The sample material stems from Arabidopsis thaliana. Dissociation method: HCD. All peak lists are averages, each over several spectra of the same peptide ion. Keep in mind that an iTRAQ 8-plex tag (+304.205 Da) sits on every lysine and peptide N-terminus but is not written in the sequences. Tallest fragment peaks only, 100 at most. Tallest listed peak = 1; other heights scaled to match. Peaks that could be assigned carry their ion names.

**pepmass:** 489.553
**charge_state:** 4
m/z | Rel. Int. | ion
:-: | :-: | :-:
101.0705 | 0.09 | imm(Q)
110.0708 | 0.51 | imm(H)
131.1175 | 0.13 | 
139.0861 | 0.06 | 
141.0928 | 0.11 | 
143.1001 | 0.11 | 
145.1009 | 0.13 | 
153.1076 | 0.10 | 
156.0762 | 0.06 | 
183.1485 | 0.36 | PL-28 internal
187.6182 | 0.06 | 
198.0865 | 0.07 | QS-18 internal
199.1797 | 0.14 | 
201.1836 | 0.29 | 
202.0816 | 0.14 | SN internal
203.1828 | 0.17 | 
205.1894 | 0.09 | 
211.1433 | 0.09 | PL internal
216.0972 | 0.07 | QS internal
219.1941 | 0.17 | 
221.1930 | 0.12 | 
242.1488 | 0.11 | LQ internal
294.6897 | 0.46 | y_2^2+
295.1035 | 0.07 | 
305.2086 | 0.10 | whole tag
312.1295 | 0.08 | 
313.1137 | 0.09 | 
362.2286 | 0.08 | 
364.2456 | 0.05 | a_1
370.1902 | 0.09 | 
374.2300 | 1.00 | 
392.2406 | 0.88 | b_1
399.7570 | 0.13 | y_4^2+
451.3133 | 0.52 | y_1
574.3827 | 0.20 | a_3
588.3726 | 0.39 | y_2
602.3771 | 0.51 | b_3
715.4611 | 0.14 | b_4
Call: SPLLLQSNPIHK
Match confidence: almost certain
Close rivals: none
Modifications: only the fixed ones | Molecular formula: C75[13C]14H151N23[15N]2O23 | Calculated monoisotopic mass: 1954.1825 Da | Explained intensity: 60% | Bond coverage: 6 of 11 | From protein: Glutathione S-transferase U20 (GSTU20, Q8L7C9) | Position in protein: 41-52 | Organism: Arabidopsis thaliana